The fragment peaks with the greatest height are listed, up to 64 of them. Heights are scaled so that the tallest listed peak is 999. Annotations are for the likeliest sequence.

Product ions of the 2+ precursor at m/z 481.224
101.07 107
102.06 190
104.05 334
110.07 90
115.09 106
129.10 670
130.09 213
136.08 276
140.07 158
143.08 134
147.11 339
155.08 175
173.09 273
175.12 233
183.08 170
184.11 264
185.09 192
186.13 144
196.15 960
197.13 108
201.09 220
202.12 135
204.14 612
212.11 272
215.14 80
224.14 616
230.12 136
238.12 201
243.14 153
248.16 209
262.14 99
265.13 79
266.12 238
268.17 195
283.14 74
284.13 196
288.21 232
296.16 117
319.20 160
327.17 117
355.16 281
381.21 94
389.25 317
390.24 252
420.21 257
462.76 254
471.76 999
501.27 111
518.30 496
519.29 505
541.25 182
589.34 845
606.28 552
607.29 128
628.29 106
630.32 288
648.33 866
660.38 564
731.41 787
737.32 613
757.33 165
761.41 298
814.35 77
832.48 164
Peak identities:
* 147.11 = y1
* 204.14 = y2
* 420.21 = y4
* 606.28 = y6
* 737.32 = y7
* 129.10 = y1-H2O
* 130.09 = y1-NH3
* 186.13 = y2-H2O
* 197.13 = a2
* 101.07 = immonium Q
* 102.06 = immonium E
* 104.05 = immonium M
Best candidate: [Gln->pyro-Glu]-QLMGESEGK [0.99]
Mods: cyclisation to pyroglutamate on the N-terminus
Formula: C39H64N10O16S
Calculated monoisotopic mass: 960.4222 Da
Intensity explained: 22%
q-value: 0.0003
Likely co-fragmented peptide: QTAAAETLR [z=2] - y1 175.12, b2 230.12, y2 288.21, y3 389.25, y4 518.30, y5 589.34, y6 660.38, y7 731.41

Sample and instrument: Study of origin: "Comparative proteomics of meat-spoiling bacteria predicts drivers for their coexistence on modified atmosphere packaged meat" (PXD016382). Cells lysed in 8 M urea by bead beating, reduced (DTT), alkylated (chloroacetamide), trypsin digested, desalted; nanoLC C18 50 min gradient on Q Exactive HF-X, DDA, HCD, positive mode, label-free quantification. Recorded for this sample: material: bacterial cells; medium: meat simulation medium; time: exponential growth phase. The proteins had been digested by trypsin. Spectra were acquired by HCD fragmentation; the instrument was Q Exactive HF-X.